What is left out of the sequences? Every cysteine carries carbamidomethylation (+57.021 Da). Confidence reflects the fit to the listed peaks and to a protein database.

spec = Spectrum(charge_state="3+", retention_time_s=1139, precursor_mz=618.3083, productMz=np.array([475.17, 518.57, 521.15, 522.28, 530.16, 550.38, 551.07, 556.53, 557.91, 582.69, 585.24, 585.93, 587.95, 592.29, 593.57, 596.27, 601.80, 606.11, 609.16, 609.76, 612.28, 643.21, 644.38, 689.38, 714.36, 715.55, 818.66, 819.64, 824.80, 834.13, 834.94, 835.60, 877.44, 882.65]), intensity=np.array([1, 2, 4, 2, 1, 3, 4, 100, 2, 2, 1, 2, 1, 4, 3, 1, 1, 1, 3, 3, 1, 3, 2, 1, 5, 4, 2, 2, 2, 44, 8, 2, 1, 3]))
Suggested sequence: VSPSDRDFMETLNTLK - probable, 90%
PTMs: none
Elemental formula: C79H129N21O28S
Calculated mass: 1851.9037 Da
Bonds covered: 1 of 15
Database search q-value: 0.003
Observed mass: 1851.903 Da
Peptide ends: one end was not made by the enzyme
Peak assignments:
mz,ion
556.53,y14+++
834.13,y14++

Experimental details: This sample is of Mus musculus origin. Experimental condition: material: brain cortex; time: embryonic day 18. The protease here was trypsin. Tandem mass spectra were obtained on Orbitrap Exploris 480 by means of CID fragmentation. Expect fragment mass errors of up to 0.5 m/z.